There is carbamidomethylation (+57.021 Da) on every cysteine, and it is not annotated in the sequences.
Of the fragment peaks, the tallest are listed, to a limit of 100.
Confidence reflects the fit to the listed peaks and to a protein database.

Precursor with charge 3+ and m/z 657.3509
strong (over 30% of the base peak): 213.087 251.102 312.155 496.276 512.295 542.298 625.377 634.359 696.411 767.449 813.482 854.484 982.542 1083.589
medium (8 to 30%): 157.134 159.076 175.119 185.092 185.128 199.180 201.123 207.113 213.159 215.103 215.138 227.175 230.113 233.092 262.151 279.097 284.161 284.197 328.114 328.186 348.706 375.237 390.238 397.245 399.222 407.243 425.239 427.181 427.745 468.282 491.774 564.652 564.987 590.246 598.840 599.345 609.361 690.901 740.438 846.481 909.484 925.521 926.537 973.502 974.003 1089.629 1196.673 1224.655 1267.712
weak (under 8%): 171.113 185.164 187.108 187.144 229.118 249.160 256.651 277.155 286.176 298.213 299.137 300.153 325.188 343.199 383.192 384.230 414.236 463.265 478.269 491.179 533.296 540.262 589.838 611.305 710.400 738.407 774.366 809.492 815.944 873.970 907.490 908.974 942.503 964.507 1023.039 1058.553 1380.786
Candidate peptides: {"YDPDVLAITGASAALHISR": "99%"}
Modifications: none
Chemical formula: C87H140N24O28
Theoretical neutral mass: 1969.0269 Da
Error: +2.0 ppm
Cleavages seen: 16 of 18
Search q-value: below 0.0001
Source protein: Polyribonucleotide nucleotidyltransferase (pnp, O66593)
Position in protein: 124-142
Species: Aquifex aeolicus
Measured neutral mass: 1969.031 Da
Residues the ladder does not order: Y1-D2, P3-D4
Ion assignments:
* 157.134 = internal LA-CO
* 159.076 = internal TG
* 175.119 = y(1)
* 185.092 = internal DP-CO
* 185.128 = internal LA
* 185.164 = internal VL-CO
* 187.144 = internal IT-CO
* 201.123 = internal IS
* 213.087 = internal DP
* 213.159 = internal VL
* 215.138 = internal IT
* 230.113 = internal TGA
* 251.102 = a(2)
* 256.651 = y(4)^2+
* 262.151 = y(2)
* 279.097 = b(2)
* 284.197 = internal VLA
* 286.176 = internal AIT
* 298.213 = internal LAI
* 312.155 = internal PDV
* 328.114 = internal DPD
* 343.199 = internal AITG
* 375.237 = y(3)
* 384.230 = y(7)^2+
* 425.239 = internal PDVL
* 427.181 = internal DPDV
* 427.745 = y(8)^2+
* 463.265 = y(9)^2+
* 491.179 = b(4)
* 491.774 = y(10)^2+
* 496.276 = internal PDVLA
* 512.295 = y(4)
* 533.296 = y(11)-H2O^2+
* 542.298 = y(11)^2+
* 564.652 = y(17)^3+
* 564.987 = y(17)^3+ iso1
* 589.838 = y(12)-H2O^2+
* 590.246 = b(5)
* 598.840 = y(12)^2+
* 599.345 = y(12)^2+ iso1
* 609.361 = internal PDVLAI
* 625.377 = y(5)
* 634.359 = y(13)^2+
* 690.901 = y(14)^2+
* 696.411 = y(6)
* 740.438 = y(15)^2+
* 767.449 = y(7)
* 774.366 = b(7)
* 846.481 = y(17)^2+
* 854.484 = y(8)
* 925.521 = y(9)
* 982.542 = y(10)
* 1083.589 = y(11)
* 1196.673 = y(12)
* 1267.712 = y(13)
* 1380.786 = y(14)
Probable co-eluting peptide: VDLALAVEADGVHIGKDDLPPEVVR, charge 4, m/z 657.61; its peaks: b(2) 215.103, b(3) 328.186, b(4) 399.222, y(7) 809.492, y(11) 1224.655

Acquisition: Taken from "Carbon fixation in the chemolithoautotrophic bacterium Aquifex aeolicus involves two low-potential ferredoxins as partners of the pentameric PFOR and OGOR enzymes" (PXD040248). The material is from Aquifex aeolicus. Sample details: strain: VF5; material: cells; medium: SME mineral medium with thiosulfate under H2/CO2; time: late exponential phase; extract: total protein extract (5% SDS), S-Trap digestion. The digest was prepared with trypsin. Instrument: Q Exactive (fragmentation by HCD).